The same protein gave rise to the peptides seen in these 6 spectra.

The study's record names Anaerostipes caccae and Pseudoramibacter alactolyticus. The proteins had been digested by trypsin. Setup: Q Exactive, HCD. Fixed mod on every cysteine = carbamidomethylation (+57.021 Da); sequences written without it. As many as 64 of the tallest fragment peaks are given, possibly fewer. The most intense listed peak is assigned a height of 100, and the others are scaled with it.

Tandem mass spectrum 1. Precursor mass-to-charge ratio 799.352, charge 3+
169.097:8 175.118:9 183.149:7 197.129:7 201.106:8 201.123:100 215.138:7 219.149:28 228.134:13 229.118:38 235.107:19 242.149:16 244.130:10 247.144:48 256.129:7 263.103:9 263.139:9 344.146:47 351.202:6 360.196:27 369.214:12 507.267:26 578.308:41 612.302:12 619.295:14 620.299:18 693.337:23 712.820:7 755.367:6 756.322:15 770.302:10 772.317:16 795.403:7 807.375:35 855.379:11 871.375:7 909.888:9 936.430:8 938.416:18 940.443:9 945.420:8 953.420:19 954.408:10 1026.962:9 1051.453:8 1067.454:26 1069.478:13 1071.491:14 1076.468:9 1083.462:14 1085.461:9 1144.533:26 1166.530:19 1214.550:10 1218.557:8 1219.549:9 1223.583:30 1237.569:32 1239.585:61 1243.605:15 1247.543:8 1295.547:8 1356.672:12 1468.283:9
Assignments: 175.118 (y1) | 360.196 (y4) | 507.267 (y5) | 578.308 (y6) | 693.337 (y7) | 807.375 (y8) | 954.408 (y9) | 1083.462 (y10) | 953.420 (y17++) | 1026.962 (y18++) | 229.118 (b2) | 344.146 (b3) | 1085.461 (b9) | 909.888 (b15++) | 1067.454 (b9-H2O) | 712.820 (b12-H2O++) | 201.123 (a2) | 235.107 (internal FS) | 244.130 (internal DK) | 263.103 (internal DF)
ID: DIDFSTYDKEVEM(+15.99)NDAFGAGR
Chance of being right: 99%

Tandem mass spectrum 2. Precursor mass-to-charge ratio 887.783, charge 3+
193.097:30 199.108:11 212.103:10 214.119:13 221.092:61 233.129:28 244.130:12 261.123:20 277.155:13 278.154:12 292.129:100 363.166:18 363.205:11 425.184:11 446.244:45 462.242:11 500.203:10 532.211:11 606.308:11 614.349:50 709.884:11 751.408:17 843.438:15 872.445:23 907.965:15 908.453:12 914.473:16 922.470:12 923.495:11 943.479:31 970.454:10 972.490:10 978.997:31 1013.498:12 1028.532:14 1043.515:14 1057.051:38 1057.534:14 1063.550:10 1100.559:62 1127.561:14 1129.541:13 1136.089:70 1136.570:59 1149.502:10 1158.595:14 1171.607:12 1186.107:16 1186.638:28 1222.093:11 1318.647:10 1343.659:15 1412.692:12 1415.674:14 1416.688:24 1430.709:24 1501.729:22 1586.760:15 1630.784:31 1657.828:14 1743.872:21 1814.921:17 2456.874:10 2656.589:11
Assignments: 614.349 (y6) | 751.408 (y7) | 914.473 (y8) | 1043.515 (y9) | 1171.607 (y10) | 1430.709 (y12) | 1501.729 (y13) | 1630.784 (y14) | 1743.872 (y15) | 872.445 (y15++) | 1814.921 (y16) | 907.965 (y16++) | 943.479 (y17++) | 978.997 (y18++) | 1028.532 (y19++) | 1057.051 (y20++) | 1100.559 (y21++) | 1136.089 (y22++) | 221.092 (b2) | 292.129 (b3) | 462.242 (b5) | 1412.692 (y12-H2O) | 1127.561 (y22-NH3++) | 193.097 (a2) | 214.119 (internal AAA) | 244.130 (internal SGV)
ID: GYAVASGVAAAIEACVKEYHPGVDVK
Chance of being right: 99%

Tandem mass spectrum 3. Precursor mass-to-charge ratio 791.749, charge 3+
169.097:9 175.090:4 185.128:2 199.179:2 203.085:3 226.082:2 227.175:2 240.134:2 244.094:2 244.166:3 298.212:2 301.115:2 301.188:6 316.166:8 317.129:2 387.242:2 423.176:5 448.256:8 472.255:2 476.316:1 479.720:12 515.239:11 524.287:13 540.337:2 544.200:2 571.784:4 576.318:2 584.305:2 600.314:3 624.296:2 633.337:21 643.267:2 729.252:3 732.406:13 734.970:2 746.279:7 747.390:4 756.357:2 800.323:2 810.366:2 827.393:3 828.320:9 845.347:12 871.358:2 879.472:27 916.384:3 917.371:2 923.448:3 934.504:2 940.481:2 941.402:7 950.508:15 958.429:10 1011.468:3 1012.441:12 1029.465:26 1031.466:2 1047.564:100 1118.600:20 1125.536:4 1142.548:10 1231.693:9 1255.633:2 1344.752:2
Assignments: 244.166 (y2) | 301.188 (y3) | 448.256 (y4) | 576.318 (y5) | 633.337 (y6) | 732.406 (y7) | 879.472 (y8) | 950.508 (y9) | 1047.564 (y10) | 524.287 (y10++) | 1118.600 (y11) | 1231.693 (y12) | 203.085 (b2) | 317.129 (b3) | 746.279 (b7) | 845.347 (b8) | 958.429 (b9) | 1029.465 (b10) | 1142.548 (b11) | 1255.633 (b12) | 729.252 (b7-NH3) | 828.320 (b8-NH3) | 941.402 (b9-NH3) | 1011.468 (b10-H2O) | 1012.441 (b10-NH3) | 1125.536 (b11-NH3) | 175.090 (a2) | 169.097 (internal AP) | 185.128 (internal IA) | 199.179 (internal IL-CO) | 226.082 (internal NE-H2O) | 227.175 (internal IL) | 240.134 (internal APA) | 244.094 (internal NE) | 298.212 (internal IAI) | 301.115 (internal NEG) | 316.166 (internal PAF) | 472.255 (internal PAFVG) | 600.314 (internal PAFVGQ)
ID: AMNEGNEVIAILAPAFVGQFGPK
Chance of being right: 99%

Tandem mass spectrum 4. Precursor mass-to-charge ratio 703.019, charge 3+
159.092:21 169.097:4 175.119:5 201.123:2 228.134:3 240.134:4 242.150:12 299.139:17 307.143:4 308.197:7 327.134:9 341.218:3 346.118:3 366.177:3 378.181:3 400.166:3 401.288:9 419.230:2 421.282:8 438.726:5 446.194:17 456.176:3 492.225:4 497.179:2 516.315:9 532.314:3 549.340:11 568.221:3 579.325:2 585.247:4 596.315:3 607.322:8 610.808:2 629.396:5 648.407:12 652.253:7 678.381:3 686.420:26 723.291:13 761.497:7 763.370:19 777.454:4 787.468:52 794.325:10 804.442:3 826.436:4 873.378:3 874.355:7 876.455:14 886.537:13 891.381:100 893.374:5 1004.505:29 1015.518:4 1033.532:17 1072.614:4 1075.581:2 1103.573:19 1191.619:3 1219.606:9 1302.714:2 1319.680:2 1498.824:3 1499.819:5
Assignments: 307.143 (y2) | 378.181 (y3) | 492.225 (y4) | 652.253 (y5) | 723.291 (y6) | 794.325 (y7) | 891.381 (y8) | 446.194 (y8++) | 826.436 (y15++) | 327.134 (b2) | 456.176 (b3) | 763.370 (b6) | 876.455 (b7) | 1004.505 (b8) | 1103.573 (b9) | 874.355 (y8-NH3) | 299.139 (a2) | 1075.581 (a9) | 169.097 (internal PA) | 228.134 (internal QV) | 240.134 (internal PAA) | 242.150 (internal LQ) | 308.197 (internal PPL) | 341.218 (internal LQV) | 346.118 (internal ACN) | 400.166 (internal PAAC) | 421.282 (internal PPLL) | 549.340 (internal PPLLQ) | 585.247 (internal PAACNA) | 648.407 (internal PPLLQV)
ID: YYEPPLLQVIPAACNACK
Chance of being right: 99%

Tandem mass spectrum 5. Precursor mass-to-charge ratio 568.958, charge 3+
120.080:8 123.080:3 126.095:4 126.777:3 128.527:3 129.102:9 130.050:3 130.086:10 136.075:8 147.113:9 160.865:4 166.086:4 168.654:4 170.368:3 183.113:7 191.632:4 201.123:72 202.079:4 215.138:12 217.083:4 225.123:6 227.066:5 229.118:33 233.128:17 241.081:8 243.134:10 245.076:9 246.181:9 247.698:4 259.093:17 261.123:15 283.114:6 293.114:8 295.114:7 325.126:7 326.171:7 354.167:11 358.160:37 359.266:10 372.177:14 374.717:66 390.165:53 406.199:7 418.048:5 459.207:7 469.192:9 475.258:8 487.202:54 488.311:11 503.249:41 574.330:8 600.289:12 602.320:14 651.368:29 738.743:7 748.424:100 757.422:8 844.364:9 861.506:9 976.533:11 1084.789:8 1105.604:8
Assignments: 147.113 (y1) | 246.181 (y2) | 359.266 (y3) | 488.311 (y4) | 651.368 (y5) | 748.424 (y6) | 374.717 (y6++) | 861.506 (y7) | 976.533 (y8) | 229.118 (b2) | 358.160 (b3) | 487.202 (b4) | 600.289 (b5) | 844.364 (b7) | 129.102 (y1-H2O) | 130.086 (y1-NH3) | 469.192 (b4-H2O) | 201.123 (a2) | 459.207 (a4) | 215.138 (internal LE-CO) | 217.083 (internal ED-CO) | 225.123 (internal LE-H2O) | 227.066 (internal ED-H2O) | 233.128 (internal PY-CO) | 241.081 (internal EE-H2O) | 243.134 (internal LE) | 245.076 (internal ED) | 259.093 (internal EE) | 261.123 (internal PY) | 293.114 (internal YE) | 326.171 (internal DLP) | 354.167 (internal LEE-H2O) | 372.177 (internal LEE) | 390.165 (internal PYE) | 406.199 (internal YEL) | 503.249 (internal LPYE) | 602.320 (internal PYELV) | 136.075 (immonium Y)
ID: DLEEIEDLPYELVK
Chance of being right: 99%

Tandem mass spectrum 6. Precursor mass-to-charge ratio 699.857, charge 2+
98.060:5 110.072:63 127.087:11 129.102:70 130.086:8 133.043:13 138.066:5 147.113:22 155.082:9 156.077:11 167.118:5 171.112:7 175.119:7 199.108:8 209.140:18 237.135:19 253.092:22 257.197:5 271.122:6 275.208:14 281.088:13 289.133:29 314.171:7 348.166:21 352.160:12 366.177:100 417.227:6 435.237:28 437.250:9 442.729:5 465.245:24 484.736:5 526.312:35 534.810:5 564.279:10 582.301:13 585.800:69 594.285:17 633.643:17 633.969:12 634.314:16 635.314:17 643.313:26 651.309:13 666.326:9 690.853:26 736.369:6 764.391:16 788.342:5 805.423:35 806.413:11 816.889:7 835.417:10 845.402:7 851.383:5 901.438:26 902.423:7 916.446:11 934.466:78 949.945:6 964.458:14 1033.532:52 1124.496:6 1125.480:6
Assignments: 147.113 (y1) | 275.208 (y2) | 435.237 (y3) | 564.279 (y4) | 635.314 (y5) | 805.423 (y7) | 934.466 (y8) | 1033.532 (y9) | 585.800 (y10++) | 643.313 (y11++) | 366.177 (b3) | 465.245 (b4) | 594.285 (b5) | 651.309 (b6) | 764.391 (b7) | 1124.496 (b10) | 129.102 (y1-H2O) | 130.086 (y1-NH3) | 257.197 (y2-H2O) | 417.227 (y3-H2O) | 916.446 (y8-H2O) | 634.314 (y11-H2O++) | 348.166 (b3-H2O) | 437.250 (a4) | 690.853 (precursor-H2O++) | 171.112 (internal GL) | 209.140 (internal HV-CO) | 237.135 (internal HV) | 253.092 (internal DH) | 289.133 (internal CK) | 314.171 (internal LAE) | 352.160 (internal DHV) | 110.072 (immonium H) | 133.043 (immonium C(cam))
ID: IDHVEGLAECKK
Chance of being right: 99%

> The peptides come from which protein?
4Fe-4S binding domain protein (ANACAC_03651, B0MJ46, Anaerostipes caccae).

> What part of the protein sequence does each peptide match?
DLEEIEDLPYELVK (28-41), YYEPPLLQVIPAACNACK (92-109), AMNEGNEVIAILAPAFVGQFGPK (223-245), DIDFSTYDKEVEMNDAFGAGR (378-398), GYAVASGVAAAIEACVKEYHPGVDVK (399-424), IDHVEGLAECKK (425-436).

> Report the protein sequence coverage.
A total of 114 of 495 residues (23%).